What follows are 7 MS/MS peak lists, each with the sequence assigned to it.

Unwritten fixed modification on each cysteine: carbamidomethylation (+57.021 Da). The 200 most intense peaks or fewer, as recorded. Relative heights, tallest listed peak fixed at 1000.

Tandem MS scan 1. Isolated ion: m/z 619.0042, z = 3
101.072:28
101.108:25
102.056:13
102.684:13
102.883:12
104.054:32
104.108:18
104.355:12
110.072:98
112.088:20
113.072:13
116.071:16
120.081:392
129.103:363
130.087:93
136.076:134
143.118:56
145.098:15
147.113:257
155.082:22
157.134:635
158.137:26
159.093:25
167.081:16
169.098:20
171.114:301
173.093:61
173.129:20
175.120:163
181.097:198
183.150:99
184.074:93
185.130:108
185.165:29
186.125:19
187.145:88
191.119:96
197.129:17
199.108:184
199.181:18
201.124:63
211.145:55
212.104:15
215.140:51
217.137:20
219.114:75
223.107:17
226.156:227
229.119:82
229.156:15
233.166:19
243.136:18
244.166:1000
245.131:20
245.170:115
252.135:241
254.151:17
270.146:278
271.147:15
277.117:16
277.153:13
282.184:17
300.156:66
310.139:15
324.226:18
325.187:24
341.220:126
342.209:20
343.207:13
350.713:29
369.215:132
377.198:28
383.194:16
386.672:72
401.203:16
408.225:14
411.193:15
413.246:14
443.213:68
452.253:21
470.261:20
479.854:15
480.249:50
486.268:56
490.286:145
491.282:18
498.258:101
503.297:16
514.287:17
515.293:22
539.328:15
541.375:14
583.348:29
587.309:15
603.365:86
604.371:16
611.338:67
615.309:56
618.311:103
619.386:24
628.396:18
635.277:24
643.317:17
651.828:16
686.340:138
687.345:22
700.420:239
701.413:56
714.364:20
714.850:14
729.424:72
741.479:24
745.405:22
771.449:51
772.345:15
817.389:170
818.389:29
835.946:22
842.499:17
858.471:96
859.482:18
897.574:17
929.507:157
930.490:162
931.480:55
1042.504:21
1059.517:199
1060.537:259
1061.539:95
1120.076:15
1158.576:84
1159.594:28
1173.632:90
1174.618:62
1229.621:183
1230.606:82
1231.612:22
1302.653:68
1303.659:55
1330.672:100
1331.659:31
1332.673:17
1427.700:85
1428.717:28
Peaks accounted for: 244.17 = y2+, 157.13 = a2+, 129.10 = y1-H2O+, 270.15 = internal PTA, 1060.54 = y9+, 147.11 = y1+, 252.14 = internal PTA-H2O, 226.16 = y2-H2O+, 929.51 = y8+, 369.22 = internal PTAV, 245.17 = y2+ isotope, 185.13 = b2+, 498.26 = internal PTAVE, 858.47 = y7+, 1061.54 = y9+ isotope, 130.09 = y1-NH3+, 1173.63 = y10+, 729.42 = y6+, 611.34 = internal PTAVEL, 300.16 = internal AVE, 486.27 = internal TIRD, 104.05 = Imm-M, 158.14 = a2+ isotope, 101.11 = Imm-K, 835.95 = y15++, 515.29 = y4+, 112.09 = Imm-R-NH3, 859.48 = y7+ isotope, 282.18 = b3+, 401.20 = internal TAVE, 271.15 = internal PTA isotope, 102.06 = Imm-E
Interpretation: AIPTAVELMAETIRDPK (very high, 99%)
Calculated mass: 1853.9921 Da
Precursor error: -0.7 ppm
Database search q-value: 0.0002
Species: Neurospora crassa

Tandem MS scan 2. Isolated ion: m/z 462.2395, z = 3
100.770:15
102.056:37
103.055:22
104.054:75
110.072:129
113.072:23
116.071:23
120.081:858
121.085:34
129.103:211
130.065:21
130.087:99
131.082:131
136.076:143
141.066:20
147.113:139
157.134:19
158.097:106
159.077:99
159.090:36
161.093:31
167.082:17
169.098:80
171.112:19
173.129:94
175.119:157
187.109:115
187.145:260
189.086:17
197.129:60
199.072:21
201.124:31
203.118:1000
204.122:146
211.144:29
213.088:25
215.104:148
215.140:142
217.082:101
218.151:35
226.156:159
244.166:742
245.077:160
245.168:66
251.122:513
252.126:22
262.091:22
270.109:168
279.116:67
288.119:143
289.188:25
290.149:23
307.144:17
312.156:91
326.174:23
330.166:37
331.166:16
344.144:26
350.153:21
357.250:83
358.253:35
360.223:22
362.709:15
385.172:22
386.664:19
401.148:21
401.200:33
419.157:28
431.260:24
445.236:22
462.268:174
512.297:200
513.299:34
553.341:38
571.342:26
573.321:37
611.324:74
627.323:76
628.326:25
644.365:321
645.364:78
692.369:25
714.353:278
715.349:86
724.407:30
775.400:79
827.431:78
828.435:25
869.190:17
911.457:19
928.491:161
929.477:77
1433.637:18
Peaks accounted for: 714.35 = y6+, 512.30 = y4+, 928.49 = y8+, 175.12 = y1+, 215.10 = b2+, 110.07 = Imm-H, 187.11 = a2+, 827.43 = y7+, 627.32 = y5+, 102.06 = Imm-E, 513.30 = y4+ isotope, 344.14 = b3+, 828.44 = y7+ isotope, 628.33 = y5+ isotope, 911.46 = y8-NH3+
Interpretation: VDEITISDSHLR (very high, 99%)
Calculated mass: 1383.6994 Da
Precursor error: -2.0 ppm
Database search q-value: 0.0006
Species: Neurospora crassa

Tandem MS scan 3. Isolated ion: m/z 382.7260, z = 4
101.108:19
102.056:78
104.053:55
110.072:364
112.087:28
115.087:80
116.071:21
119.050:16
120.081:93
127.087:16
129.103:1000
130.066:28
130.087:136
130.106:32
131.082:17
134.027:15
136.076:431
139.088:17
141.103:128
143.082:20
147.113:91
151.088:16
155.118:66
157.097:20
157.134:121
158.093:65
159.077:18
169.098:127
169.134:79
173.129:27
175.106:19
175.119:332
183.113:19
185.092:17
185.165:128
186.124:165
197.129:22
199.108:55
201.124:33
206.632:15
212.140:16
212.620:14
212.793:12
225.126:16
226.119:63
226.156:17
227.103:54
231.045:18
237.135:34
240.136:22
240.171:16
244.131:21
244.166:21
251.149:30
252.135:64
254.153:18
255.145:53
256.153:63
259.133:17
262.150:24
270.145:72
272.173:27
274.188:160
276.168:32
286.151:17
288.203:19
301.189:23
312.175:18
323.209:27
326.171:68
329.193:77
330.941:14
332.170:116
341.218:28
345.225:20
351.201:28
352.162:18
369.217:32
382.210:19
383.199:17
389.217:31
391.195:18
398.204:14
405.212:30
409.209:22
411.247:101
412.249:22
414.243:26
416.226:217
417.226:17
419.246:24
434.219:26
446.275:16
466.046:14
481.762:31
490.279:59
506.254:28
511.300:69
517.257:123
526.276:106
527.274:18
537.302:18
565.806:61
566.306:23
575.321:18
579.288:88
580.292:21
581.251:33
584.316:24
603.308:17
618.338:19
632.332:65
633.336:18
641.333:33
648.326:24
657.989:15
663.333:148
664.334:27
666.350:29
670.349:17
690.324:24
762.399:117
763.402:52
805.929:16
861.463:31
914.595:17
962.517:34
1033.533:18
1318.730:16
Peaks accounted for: 110.07 = Imm-H, 175.12 = y1+, 663.33 = y5+, 185.17 = a2+, 762.40 = y6+, 332.17 = y5++, 526.28 = y4+, 411.25 = y3+, 270.15 = internal PAT, 158.09 = y1-NH3+, 252.14 = internal PAT-H2O, 565.81 = y10++, 763.40 = y6+ isotope, 962.52 = y8+, 861.46 = y7+, 481.76 = y8++, 112.09 = Imm-R-NH3, 664.33 = y5+ isotope, 566.31 = y10++ isotope, 412.25 = y3+ isotope, 101.11 = Imm-K, 312.18 = y2+, 352.16 = internal VHD
Interpretation: IVGKPATVVHDVHR (very high, 99%)
Calculated mass: 1526.8681 Da
Precursor error: +4.4 ppm
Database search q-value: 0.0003
Species: Neurospora crassa

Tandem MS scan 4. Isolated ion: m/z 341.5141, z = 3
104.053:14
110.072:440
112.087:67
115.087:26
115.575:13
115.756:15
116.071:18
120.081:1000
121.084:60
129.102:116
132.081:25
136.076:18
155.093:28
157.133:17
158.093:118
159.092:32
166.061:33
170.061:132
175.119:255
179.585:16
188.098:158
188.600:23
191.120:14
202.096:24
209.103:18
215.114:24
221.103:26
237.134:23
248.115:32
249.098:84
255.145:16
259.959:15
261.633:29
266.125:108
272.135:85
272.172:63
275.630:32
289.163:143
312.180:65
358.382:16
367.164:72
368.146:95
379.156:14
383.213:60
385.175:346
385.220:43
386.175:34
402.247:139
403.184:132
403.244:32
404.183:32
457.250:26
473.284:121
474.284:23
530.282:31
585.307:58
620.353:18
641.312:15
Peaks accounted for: 120.08 = Imm-F, 110.07 = Imm-H, 385.18 = b3-H2O+, 175.12 = y1+, 289.16 = y3+, 402.25 = y4+, 403.18 = b3+, 473.28 = y5+, 158.09 = y1-NH3+, 266.13 = b2+, 272.14 = y3-NH3+, 249.10 = b2-NH3+, 112.09 = Imm-R-NH3, 121.08 = Imm-F isotope, 385.22 = y4-NH3+, 386.18 = b3-H2O+ isotope, 248.12 = b2-H2O+, 275.63 = b4++, 215.11 = y2-NH3+, 202.10 = b3++, 474.28 = y5+ isotope, 620.35 = y6+
Interpretation: HQHFAIGGR (very high, 99%)
Calculated mass: 1021.5206 Da
Precursor error: -0.1 ppm
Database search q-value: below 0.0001
Species: Neurospora crassa

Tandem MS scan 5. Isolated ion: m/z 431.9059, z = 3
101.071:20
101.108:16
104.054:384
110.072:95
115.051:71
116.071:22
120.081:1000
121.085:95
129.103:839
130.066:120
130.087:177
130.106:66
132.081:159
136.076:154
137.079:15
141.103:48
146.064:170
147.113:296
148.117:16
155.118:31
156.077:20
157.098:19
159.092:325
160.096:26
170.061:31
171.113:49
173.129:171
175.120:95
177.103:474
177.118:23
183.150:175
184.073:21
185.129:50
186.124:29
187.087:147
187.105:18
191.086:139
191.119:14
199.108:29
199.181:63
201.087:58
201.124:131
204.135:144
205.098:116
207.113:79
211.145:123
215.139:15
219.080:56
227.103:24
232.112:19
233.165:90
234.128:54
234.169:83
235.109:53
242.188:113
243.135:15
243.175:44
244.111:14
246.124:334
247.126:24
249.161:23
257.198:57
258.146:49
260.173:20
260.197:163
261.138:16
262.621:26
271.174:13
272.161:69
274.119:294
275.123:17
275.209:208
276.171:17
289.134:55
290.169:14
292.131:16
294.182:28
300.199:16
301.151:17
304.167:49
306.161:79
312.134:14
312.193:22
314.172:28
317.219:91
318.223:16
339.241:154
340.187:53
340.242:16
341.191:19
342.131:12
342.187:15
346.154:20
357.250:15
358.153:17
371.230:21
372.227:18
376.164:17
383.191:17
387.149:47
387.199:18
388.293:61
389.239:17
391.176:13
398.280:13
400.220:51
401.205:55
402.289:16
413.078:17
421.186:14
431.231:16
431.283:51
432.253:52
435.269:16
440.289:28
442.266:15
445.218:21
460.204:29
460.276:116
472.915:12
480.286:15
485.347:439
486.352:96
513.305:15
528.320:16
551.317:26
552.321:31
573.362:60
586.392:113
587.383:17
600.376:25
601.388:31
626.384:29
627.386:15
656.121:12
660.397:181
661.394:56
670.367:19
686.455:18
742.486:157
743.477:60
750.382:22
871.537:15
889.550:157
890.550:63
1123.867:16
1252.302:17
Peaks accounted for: 120.08 = Imm-F, 129.10 = y1-H2O+, 485.35 = y4+, 104.05 = Imm-M, 159.09 = Imm-W, 147.11 = y1+, 275.21 = y2+, 130.09 = y1-NH3+, 742.49 = y7+, 889.55 = y8+, 339.24 = internal PLK, 191.09 = a2+, 586.39 = y5+, 486.35 = y4+ isotope, 121.09 = Imm-F isotope, 130.11 = y1-H2O+ isotope, 890.55 = y8+ isotope, 388.29 = y3+, 257.20 = y2-H2O+, 219.08 = b2+, 304.17 = internal FGV, 258.15 = internal GVT, 387.15 = b3-H2O+, 243.18 = y4++, 294.18 = internal TPL-H2O, 440.29 = internal TPLK, 160.10 = Imm-W isotope, 312.19 = internal TPL, 340.24 = internal PLK isotope, 101.11 = Imm-K, 148.12 = y1+ isotope, 871.54 = y8-H2O+, 421.19 = internal SWF, 391.18 = internal WFG
Interpretation: MSWFGVTPLKK (very high, 99%)
Calculated mass: 1292.6951 Da
Precursor error: +0.6 ppm
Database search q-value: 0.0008
Species: Neurospora crassa

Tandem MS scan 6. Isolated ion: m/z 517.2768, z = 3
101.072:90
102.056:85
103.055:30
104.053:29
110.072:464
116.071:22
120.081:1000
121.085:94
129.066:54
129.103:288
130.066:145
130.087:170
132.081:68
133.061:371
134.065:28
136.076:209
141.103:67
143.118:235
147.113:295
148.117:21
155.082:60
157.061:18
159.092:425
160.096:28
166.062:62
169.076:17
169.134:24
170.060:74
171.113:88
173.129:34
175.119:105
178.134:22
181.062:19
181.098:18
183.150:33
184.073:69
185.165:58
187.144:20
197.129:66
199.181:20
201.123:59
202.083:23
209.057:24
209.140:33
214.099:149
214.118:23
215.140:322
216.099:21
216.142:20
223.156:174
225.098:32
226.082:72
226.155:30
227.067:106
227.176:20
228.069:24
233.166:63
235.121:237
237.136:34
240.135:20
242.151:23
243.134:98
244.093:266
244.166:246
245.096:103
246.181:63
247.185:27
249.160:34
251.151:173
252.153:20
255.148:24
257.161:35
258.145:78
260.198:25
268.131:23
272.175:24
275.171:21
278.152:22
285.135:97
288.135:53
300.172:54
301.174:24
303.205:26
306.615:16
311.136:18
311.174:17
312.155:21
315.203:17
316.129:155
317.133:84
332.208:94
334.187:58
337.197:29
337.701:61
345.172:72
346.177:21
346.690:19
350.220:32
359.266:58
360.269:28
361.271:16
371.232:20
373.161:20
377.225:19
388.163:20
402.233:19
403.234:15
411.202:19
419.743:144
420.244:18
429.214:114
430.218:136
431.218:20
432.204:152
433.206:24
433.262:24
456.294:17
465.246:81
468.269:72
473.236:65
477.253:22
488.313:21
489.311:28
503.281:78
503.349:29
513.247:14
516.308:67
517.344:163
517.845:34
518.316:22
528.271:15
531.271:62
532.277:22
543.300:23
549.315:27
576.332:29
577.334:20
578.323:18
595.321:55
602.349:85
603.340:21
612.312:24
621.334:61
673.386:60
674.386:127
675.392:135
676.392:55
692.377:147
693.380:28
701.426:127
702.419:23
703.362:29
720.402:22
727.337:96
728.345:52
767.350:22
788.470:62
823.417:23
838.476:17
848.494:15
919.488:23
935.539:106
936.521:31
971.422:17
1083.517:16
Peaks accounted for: 110.07 = Imm-H, 159.09 = Imm-W, 215.14 = a2+, 147.11 = y1+, 129.10 = y1-H2O+, 244.17 = y2+, 130.09 = y1-NH3+, 419.74 = y8++, 701.43 = y7+, 429.21 = b3+, 935.54 = y9+, 243.13 = b2+, 602.35 = y6+, 102.06 = Imm-E, 503.28 = y5+, 468.27 = y9++, 621.33 = internal PHVVTS, 334.19 = internal PHV, 226.16 = y2-H2O+, 160.10 = Imm-W isotope, 148.12 = y1+ isotope, 216.14 = a2+ isotope, 402.23 = y4+, 411.20 = b3-H2O+, 420.24 = y8++ isotope, 838.48 = y8+, 315.20 = y3+
Interpretation: LEWWPHVVTSAPK (very high, 99%)
Calculated mass: 1548.8089 Da
Precursor error: -0.2 ppm
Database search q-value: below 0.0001
Species: Neurospora crassa

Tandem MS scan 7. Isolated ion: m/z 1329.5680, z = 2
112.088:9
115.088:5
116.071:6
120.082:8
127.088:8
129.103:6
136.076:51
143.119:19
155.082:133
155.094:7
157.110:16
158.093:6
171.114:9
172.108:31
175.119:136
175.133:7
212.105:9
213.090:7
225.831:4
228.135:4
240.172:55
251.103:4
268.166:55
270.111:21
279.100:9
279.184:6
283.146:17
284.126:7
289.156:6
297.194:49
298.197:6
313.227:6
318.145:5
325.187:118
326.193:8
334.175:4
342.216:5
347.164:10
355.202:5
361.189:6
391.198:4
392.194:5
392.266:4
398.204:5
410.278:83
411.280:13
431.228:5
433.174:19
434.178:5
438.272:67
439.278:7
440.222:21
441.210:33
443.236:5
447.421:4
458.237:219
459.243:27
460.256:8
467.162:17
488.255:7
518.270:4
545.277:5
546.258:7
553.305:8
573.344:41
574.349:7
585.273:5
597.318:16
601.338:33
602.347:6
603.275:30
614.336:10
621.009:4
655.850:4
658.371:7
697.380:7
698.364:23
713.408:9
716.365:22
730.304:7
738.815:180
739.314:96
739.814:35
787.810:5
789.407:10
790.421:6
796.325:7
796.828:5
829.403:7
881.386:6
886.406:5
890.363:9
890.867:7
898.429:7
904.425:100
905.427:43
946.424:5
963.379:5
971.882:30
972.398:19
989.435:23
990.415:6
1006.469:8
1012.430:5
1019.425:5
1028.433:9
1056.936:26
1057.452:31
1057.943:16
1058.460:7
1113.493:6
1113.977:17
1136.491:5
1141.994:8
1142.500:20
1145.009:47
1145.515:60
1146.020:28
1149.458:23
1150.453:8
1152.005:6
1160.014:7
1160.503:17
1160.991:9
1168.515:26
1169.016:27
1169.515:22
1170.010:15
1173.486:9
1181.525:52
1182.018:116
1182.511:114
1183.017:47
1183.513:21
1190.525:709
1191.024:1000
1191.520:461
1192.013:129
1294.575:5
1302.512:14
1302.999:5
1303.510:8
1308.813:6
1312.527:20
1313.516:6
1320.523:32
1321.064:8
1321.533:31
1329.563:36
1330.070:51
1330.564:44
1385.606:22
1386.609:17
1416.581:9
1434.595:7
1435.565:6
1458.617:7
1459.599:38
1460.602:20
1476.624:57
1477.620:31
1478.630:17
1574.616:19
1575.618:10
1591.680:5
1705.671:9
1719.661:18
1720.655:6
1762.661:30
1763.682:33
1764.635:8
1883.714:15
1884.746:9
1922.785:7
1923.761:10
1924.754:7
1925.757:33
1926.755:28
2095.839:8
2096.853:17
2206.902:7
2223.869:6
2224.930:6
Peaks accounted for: 1191.02 = y20++ isotope, 1190.53 = y20++, 1191.52 = y20++ 2nd isotope, 458.24 = y4+, 738.82 = y11++, 175.12 = y1+, 155.08 = internal PG, 1192.01 = y20++ 3rd isotope, 325.19 = internal PGIG, 1182.02 = y20-NH3++, 1182.51 = y20-NH3++ isotope, 739.31 = y11++ isotope, 438.27 = internal PGIGI, 1476.62 = y11+, 268.17 = internal PGI, 1181.53 = y20-H2O++, 1330.07 = precursor++ isotope, 136.08 = Imm-Y, 1183.02 = y20-NH3++ 2nd isotope, 1330.56 = precursor++ 2nd isotope, 1459.60 = y11-NH3+, 1329.56 = precursor++, 739.81 = y11++ 2nd isotope, 1925.76 = b16-H2O+, 601.34 = internal PGIGIY, 441.21 = y4-NH3+, 1477.62 = y11+ isotope, 971.88 = y15++, 1762.66 = y14-NH3+, 603.28 = b6+, 1926.76 = b16-H2O+ isotope, 459.24 = y4+ isotope, 1056.94 = y17++, 1149.46 = b19++, 698.36 = b7-H2O+, 989.44 = y8-NH3+, 716.37 = b7+, 1183.51 = y20-NH3++ 3rd isotope, 270.11 = internal DPG, 440.22 = y4-H2O+, 1142.50 = y19++ isotope, 1460.60 = y11-NH3+ isotope, 1312.53 = y10-NH3+, 433.17 = b4+, 143.12 = internal GI-CO, 1574.62 = y12-NH3+, 467.16 = internal YGMD, 2096.85 = y17-NH3+ isotope, 1478.63 = y11+ 2nd isotope, 597.32 = y5-NH3+, 157.11 = y1-H2O+, 614.34 = y5+, 1575.62 = y12-NH3+ isotope, 890.36 = y14++, 1705.67 = y13-NH3+, 171.11 = internal GI, 112.09 = Imm-R-NH3, 279.10 = b2+, 1028.43 = y16++, 1321.06 = precursor-NH3++, 2095.84 = y17-NH3+, 120.08 = Imm-F, 127.09 = internal PG-CO, 326.19 = internal PGIG isotope, 1141.99 = y19++, 1006.47 = y8+, 1458.62 = y11-H2O+, 796.33 = y12++, 284.13 = internal PGE, 439.28 = internal PGIGI isotope, 730.30 = y11-NH3++, 829.40 = y7-NH3+, 697.38 = y6-H2O+, 546.26 = b5+, 890.87 = y14++ isotope, 602.35 = internal PGIGIY isotope, 1113.49 = y18++, 361.19 = y3+, 158.09 = y1-NH3+, 1591.68 = y12+, 787.81 = y12-NH3++, 585.27 = b6-H2O+, 434.18 = b4+ isotope, 963.38 = y15-NH3++, 1019.43 = y16-H2O++, 796.83 = y12++ isotope, 334.18 = internal GIY, 391.20 = internal GIYG, 251.10 = a2+, 228.14 = internal GIG
Interpretation: YDPGIGIYGMDFYCCMTRPGER (very high, 99%)
Calculated mass: 2657.1171 Da
Precursor error: +1.6 ppm
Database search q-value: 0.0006
Species: Neurospora crassa

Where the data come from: Organism(s): Neurospora crassa. Conditions of this sample: strain: FGSC 2489; genotype: wild type; medium: Vogel's salts, pre-grown on 2% sucrose; treatment: cellobiose; dose: 0.5%; time: 2 minute. The protein sample was treated with trypsin for digestion. Instrument = Q Exactive.